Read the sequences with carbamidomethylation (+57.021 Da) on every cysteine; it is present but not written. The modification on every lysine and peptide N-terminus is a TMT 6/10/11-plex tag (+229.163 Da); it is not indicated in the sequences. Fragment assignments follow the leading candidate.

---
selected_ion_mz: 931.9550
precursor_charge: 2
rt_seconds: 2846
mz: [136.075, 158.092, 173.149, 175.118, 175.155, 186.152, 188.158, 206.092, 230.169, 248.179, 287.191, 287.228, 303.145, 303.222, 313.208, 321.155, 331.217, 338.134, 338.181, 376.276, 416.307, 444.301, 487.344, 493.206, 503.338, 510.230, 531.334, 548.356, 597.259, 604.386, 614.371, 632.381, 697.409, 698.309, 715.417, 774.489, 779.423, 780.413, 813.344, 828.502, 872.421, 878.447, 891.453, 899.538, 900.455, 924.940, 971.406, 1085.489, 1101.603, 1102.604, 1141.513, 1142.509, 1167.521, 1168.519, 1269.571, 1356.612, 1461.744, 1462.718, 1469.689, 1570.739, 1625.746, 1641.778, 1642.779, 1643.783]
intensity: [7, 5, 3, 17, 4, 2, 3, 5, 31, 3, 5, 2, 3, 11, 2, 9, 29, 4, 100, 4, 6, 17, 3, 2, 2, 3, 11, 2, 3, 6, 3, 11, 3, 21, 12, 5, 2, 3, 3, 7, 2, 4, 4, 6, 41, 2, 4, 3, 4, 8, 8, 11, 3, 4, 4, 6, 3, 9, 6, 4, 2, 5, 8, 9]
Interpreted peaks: y1 +R 175.118 | y2 +Y 338.181 | y4 +GD 510.230 | y5 +S 597.259 | y6 +T 698.309 | y7 +D 813.344 | y9 +AS 971.406 | b1 +T 331.217 | b2 +L 444.301 | b3 +S 531.334 | b4 +T 632.381 | b5 +M(+15.99) 779.423 | y1-NH3 158.092 | y2-NH3 321.155 | y4-NH3 493.206 | y11-CH4SO 1167.521 | b4-H2O 614.371 | b5-CH4SO 715.417 | b6-CH4SO 828.502 | b7-CH4SO 899.538 | b9-CH4SO 1101.603 | a1 303.222 | a2 416.307 | a3 503.338 | a4 604.386 | immonium Y 136.075 | whole tag 230.169
Matches:
- TLSTM(+15.99)IASDTSGDYR (prob. 99%)
Modifications: oxidation on M5 | Elemental formula: C74[13C]4H128N19[15N]O30S | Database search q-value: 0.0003 | Protein's organism: Mus musculus | Stretches of unproven order: A7-S8, G12-D13

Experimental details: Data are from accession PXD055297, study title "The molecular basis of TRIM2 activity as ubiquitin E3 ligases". Species listed for the study: Homo sapiens and Mus musculus. Experimental condition: method: TMT isobaric labelling, high pH reversed-phase fractionation, nanoLC-MS/MS DDA; fraction: fraction 11. Digestion enzyme: trypsin. Fragmentation = HCD.